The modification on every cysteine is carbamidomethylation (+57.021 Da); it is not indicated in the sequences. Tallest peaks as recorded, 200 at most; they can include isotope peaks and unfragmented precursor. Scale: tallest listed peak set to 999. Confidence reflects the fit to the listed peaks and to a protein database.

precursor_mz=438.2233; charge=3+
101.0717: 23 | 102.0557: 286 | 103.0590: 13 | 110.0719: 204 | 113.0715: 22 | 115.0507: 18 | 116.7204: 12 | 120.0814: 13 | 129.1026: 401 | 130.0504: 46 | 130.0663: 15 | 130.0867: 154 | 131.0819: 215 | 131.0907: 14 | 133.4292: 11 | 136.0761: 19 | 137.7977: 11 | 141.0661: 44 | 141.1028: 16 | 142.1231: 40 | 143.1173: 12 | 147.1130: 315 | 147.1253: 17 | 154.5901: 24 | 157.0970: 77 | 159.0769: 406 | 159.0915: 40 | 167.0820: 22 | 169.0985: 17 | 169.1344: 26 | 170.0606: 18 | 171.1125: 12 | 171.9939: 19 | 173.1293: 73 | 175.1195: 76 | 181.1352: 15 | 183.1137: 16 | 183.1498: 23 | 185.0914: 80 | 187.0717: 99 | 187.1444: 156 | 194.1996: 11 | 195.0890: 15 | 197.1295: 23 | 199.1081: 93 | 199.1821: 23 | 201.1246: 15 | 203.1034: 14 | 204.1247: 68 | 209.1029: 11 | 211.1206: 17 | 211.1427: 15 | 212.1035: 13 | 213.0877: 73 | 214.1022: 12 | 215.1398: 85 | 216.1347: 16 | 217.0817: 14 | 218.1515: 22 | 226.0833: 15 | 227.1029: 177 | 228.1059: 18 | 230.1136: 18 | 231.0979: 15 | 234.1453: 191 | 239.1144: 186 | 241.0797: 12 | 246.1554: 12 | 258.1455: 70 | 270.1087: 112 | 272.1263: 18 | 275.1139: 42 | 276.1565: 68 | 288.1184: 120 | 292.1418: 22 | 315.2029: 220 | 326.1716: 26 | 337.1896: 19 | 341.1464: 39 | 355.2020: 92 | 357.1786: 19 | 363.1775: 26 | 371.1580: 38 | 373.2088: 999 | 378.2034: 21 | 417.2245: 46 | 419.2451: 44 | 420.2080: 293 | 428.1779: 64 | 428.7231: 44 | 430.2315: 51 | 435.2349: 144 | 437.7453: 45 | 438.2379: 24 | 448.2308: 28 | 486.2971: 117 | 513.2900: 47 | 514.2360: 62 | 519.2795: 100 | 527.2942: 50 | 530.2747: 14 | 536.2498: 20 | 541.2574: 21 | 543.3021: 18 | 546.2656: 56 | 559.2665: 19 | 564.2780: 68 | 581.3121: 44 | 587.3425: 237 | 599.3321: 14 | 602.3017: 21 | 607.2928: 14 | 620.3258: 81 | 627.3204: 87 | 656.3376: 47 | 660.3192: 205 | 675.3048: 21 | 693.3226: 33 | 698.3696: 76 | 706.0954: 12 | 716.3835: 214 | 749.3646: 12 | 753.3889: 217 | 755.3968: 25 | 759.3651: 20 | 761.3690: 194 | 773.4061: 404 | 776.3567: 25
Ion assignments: 147.1130 [y1] | 234.1453 [y2] | 420.2080 [y4] | 519.2795 [y5] | 620.3258 [y6] | 749.3646 [y7] | 239.1144 [b2] | 435.2349 [b4] | 564.2780 [b5] | 693.3226 [b6] | 129.1026 [y1-H2O] | 130.0867 [y1-NH3] | 216.1347 [y2-H2O] | 417.2245 [b4-H2O] | 546.2656 [b5-H2O] | 675.3048 [b6-H2O] | 776.3567 [b7-H2O] | 211.1206 [a2] | 258.1455 [int TVG] | 326.1716 [int PVE] | 102.0557 [Imm-E] | 110.0719 [Imm-H] | 103.0590 [Imm-E isotope] | 131.0907 [y1-NH3 isotope]
Call: HTPVEETVGESK, 90%
Chemical formula: C55H89N15O22 | Theoretical neutral mass: 1311.6307 Da | Error: +13.2 ppm | Explained intensity: 29% | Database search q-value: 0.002 | Species: Sordaria macrospora

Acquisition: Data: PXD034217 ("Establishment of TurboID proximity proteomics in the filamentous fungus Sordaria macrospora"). The sample was prepared from Sordaria macrospora. Sample details: material: mycelium; medium: Sordaria Westergaard's medium with 50 nM biotin and 40 mg/L arginine; time: 4 days growth; treatment: biotin boost 10 µM, 30 min; extract: biotin affinity purification (Strep-Tactin). Digestion: trypsin. Instrument of acquisition: Q Exactive HF. These are deconvoluted peaks, so an ion of higher charge, the precursor included, can appear at its 1+ m/z.